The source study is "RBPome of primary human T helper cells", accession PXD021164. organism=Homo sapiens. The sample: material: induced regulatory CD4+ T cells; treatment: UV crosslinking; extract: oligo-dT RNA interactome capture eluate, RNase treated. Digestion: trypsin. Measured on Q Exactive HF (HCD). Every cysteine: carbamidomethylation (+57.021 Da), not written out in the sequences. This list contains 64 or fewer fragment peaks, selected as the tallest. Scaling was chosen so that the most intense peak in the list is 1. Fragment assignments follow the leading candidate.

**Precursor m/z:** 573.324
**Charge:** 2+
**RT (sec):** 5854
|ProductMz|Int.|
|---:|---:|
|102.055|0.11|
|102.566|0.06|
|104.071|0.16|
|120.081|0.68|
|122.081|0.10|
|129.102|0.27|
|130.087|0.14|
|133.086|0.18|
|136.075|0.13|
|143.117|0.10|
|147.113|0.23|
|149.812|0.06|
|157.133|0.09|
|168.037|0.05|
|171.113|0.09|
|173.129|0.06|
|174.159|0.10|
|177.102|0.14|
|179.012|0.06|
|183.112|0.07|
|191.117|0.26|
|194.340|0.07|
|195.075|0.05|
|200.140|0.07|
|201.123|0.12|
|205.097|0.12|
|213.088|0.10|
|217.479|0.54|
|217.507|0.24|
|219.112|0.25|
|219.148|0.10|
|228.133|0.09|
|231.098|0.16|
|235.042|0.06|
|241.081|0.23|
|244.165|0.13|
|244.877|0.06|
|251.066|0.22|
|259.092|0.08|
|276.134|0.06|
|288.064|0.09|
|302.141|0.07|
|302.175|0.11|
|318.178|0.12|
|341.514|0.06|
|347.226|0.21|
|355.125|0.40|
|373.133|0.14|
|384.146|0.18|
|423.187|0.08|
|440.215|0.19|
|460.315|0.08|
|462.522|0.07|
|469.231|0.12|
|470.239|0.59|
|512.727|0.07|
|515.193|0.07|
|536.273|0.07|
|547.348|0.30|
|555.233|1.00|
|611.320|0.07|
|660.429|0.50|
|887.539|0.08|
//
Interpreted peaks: a1 at 102.055, y1-H2O at 129.102, y1-NH3 at 130.087, y1 at 147.113, a2 at 231.098, b2-H2O at 241.081, b2 at 259.092, y3 at 347.226, b3-H2O at 355.125, b3 at 373.133, y4 at 460.315, y5 at 547.348, y6 at 660.429, y8 at 887.539
Best hit: EENILSLSLK - 99%
Share of listed intensity explained: 28% | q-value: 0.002 | Organism: Homo sapiens | Precursor neutral mass: 1144.633 Da | Residues whose order the peaks leave open: S8-L9